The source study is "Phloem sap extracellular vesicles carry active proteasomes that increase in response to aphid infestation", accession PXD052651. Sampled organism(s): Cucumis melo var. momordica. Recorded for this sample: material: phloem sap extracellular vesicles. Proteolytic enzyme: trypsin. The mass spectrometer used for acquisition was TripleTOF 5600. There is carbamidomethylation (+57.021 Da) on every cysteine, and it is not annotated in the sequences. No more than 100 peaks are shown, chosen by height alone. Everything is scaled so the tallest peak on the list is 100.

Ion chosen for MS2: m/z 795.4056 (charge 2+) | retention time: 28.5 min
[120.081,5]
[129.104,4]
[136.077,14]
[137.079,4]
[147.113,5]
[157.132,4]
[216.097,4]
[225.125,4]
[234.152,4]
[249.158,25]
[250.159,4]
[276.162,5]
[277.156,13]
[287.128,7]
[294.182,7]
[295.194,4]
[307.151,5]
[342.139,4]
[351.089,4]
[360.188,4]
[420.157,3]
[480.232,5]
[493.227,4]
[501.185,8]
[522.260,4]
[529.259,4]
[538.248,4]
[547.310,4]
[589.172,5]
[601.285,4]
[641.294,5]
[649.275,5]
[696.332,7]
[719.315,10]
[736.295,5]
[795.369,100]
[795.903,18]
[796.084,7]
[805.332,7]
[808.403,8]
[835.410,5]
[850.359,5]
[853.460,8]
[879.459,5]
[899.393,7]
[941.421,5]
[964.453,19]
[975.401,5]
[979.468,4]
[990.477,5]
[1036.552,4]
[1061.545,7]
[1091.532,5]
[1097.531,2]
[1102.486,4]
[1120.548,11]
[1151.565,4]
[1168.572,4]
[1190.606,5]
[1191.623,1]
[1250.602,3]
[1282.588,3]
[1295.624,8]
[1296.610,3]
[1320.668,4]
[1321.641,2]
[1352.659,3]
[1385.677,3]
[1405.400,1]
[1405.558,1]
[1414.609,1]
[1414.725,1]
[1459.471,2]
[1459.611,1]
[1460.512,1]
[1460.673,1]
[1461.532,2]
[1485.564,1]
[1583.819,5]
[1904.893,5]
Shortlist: {"SQALEAHAAAFAQFK": 0.99}
Modified residues: none
Formula: C72H108N20O21
Explained intensity: 15%
Bonds covered: 9 of 14
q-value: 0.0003
Measured neutral mass: 1588.797 Da
Explained peaks: y1 = 147.113; y2 = 294.182; y8 = 853.460; y10 = 1061.545; y11 = 1190.606; b2 = 216.097; b5 = 529.259; b8 = 808.403; b11 = 1097.531; b12 = 1168.572; b13 = 1296.610; y2-NH3 = 277.156; b12-NH3 = 1151.565; Imm-F = 120.081